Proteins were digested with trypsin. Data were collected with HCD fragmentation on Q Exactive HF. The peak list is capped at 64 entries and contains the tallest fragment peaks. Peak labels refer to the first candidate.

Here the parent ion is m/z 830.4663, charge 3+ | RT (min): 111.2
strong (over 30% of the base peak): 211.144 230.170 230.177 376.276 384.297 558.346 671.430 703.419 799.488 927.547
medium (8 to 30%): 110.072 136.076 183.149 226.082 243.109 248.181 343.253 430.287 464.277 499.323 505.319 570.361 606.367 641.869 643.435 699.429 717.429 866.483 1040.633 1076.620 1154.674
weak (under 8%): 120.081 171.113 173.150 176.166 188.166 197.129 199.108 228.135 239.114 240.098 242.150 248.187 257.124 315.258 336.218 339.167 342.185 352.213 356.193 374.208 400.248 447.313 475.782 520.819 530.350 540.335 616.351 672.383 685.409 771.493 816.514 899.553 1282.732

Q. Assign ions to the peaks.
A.
mz,ion
136.076,immonium Y
171.113,int(PT-CO)
183.149,int(PL-CO)
199.108,int(PT)
211.144,int(PL)
228.135,int(LN)
230.170,cleaved tag
242.150,int(QI)
243.109,int(NQ)
257.124,int(QQ)
315.258,a1
342.185,int(MPL)
343.253,b1
352.213,y4^2
356.193,int(QLN)
374.208,int(PLY)
376.276,y1
430.287,b2
505.319,y2
530.350,a3
540.335,b3-H2O
558.346,b3
606.367,y3
643.435,a4
671.430,b4
685.409,y4-H2O
703.419,y4
771.493,a5
799.488,b5
866.483,y5
899.553,a6
927.547,b6
1040.633,b7
1076.620,y7
1154.674,b8
1282.732,b9

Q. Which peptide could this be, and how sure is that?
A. [TMT6plex]-ISQIQQLNQMPLYPTEK[TMT6plex]
P(correct): 99%
Alternative assignments: none in contention

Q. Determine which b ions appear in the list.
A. b1, b2, b3, b4, b5, b6, b7, b8 and b9.